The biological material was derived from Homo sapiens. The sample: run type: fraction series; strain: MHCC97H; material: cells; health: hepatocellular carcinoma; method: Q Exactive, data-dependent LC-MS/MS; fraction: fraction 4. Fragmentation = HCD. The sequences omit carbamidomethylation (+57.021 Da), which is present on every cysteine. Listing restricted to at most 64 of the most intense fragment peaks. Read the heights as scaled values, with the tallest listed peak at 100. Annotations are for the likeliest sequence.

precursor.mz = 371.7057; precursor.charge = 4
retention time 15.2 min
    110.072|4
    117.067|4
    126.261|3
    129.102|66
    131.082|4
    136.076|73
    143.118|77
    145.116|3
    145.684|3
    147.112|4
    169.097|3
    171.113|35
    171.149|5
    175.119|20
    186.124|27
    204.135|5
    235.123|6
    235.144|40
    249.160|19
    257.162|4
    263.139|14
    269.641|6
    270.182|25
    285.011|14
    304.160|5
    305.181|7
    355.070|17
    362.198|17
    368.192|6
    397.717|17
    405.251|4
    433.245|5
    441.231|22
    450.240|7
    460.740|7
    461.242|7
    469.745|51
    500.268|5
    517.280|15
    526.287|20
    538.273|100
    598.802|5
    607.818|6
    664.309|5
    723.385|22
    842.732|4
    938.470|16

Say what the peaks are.
- Imm-H, 110.072
- Imm-Y, 136.076
- a2, 143.118
- b2, 171.113
- y1, 175.119
- int. GK, 186.124
- int. VY-CO, 235.144
- int. AGK, 257.162
- int. VY, 263.139
- y4^2+, 269.641
- b3, 270.182
- y2, 304.160
- y6^2+, 362.198
- y7^2+, 397.717
- a4, 405.251
- b4, 433.245
- y8^2+, 441.231
- y9-H2O^2+, 460.740
- y9-H2O^2+ iso1, 461.242
- y9^2+, 469.745
- y10-H2O^2+, 517.280
- y10^2+, 526.287
- y4, 538.273
- y11^2+, 607.818
- y6, 723.385
- y9, 938.470

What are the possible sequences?
AVVYIGSAGKPHER [0.99]

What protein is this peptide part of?
Probable ATP-dependent RNA helicase DDX23 (DDX23, Q9BUQ8), residues 625 to 638.

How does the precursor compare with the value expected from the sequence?
Using the theoretical m/z of 371.7059, one obtains an error of -0.4 ppm.

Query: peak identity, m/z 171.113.
Ion: b2. m/z: 171.113. Corresponds to the first 2 residues (AV), charge 1+.

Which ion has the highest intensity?
The annotation at m/z 538.273 is y4, which stands for the last 4 residues (PHER), charge 1+.